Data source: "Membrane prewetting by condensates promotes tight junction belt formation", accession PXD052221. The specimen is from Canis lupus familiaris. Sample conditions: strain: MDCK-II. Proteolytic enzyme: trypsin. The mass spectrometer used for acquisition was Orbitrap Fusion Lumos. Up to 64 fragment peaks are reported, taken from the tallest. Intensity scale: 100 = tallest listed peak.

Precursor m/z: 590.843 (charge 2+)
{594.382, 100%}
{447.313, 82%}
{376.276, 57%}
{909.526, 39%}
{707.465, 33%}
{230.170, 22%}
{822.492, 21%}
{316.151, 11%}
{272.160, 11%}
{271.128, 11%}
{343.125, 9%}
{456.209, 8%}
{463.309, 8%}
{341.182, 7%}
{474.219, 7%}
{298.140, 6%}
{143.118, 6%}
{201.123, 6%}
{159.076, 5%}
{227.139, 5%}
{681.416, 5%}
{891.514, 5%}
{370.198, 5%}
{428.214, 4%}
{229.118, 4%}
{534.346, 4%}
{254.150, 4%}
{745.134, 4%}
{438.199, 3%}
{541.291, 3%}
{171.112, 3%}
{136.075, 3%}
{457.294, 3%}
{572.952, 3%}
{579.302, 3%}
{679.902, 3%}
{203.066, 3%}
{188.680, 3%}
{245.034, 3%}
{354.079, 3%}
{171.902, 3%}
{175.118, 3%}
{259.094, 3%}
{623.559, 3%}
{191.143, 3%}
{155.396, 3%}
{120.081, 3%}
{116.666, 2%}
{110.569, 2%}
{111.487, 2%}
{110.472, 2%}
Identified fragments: 376.276 y1, 447.313 y2, 594.382 y3, 707.465 y4, 822.492 y5, 909.526 y6, 159.076 b2, 272.160 b3, 474.219 b5, 891.514 y6-H2O, 254.150 b3-H2O, 341.182 b4-H2O, 456.209 b5-H2O, 143.118 int. GI-CO, 171.112 int. GI, 201.123 int. IS, 203.066 int. SD, 229.118 int. DL, 298.140 int. ISD-H2O, 316.151 int. ISD, 120.081 imm F, 230.170 whole tag
Top candidate: TGISDLFAK(tmt) (confident, 99%)
Modified residues: a TMT 6/10/11-plex tag on K9
Formula: C51[13C]4H90N11[15N]O16
Explained intensity: 80%
Bond coverage: 7 of 8
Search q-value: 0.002